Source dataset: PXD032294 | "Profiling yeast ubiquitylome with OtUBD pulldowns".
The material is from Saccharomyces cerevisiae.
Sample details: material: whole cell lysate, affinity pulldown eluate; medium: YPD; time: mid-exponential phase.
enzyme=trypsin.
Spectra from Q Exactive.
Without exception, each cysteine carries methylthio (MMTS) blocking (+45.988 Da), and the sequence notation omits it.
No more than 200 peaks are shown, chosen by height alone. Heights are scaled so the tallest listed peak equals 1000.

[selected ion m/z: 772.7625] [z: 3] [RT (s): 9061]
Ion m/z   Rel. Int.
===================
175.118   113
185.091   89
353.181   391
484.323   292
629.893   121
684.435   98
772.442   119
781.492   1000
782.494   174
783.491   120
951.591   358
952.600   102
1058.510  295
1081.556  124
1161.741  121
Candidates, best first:
1. KPSTSLEEEGPPIGLPSIPVLR: 0.90
Mods: none
Share of listed intensity explained: 82%
Bond coverage: 7 of 21
Protein: Bud site selection protein 8 (BUD8, P41698)
Residues: 356-377
Neutral mass: 2315.266 Da
Stretches of unproven order: K1-G10, P12-I13, G14-L15, S17-I18, P19-L21
Marked peaks: 175.118: y1, 185.091: internal PS, 484.323: y4, 629.893: y12 2+, 684.435: y6, 781.492: y7, 782.494: y7 13C, 783.491: y7 13C2, 951.591: y9, 952.600: y9 13C, 1058.510: b10, 1161.741: y11